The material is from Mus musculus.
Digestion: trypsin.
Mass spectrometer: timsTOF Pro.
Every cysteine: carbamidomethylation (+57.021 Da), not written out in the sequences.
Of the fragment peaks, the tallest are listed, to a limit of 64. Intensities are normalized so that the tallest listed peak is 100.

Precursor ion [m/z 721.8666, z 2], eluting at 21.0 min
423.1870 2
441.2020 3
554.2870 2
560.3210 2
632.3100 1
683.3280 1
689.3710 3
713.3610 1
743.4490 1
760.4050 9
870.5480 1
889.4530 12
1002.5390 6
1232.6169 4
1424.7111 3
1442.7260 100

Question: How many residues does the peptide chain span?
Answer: 12 amino acid residues.

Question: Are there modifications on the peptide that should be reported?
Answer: Yes. To be listed: cyclisation to pyroglutamate on the N-terminus.

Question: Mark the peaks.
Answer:
560.3210	y4
689.3710	y5 +E
760.4050	y6 +A
889.4530	y7 +E
1002.5390	y8 +L
1232.6169	y10 +TE
441.2020	b4
554.2870	b5 +L
683.3280	b6 +E
423.1870	b4-H2O
713.3610	p-NH3^2
1442.7260	p

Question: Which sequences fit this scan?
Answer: (pyro)-QVTELEAEREQK (confident, 99%)

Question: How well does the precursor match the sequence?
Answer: The mass error is +9.5 ppm, as the calculated m/z is 721.8597.

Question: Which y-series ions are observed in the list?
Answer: y4, y5, y6, y7, y8 and y10.

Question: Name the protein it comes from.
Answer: TNFAIP3-interacting protein 1 (Tnip1, Q9WUU8), residues 361 to 372.

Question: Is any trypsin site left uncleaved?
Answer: No cut occurred after R9, so the count is 1.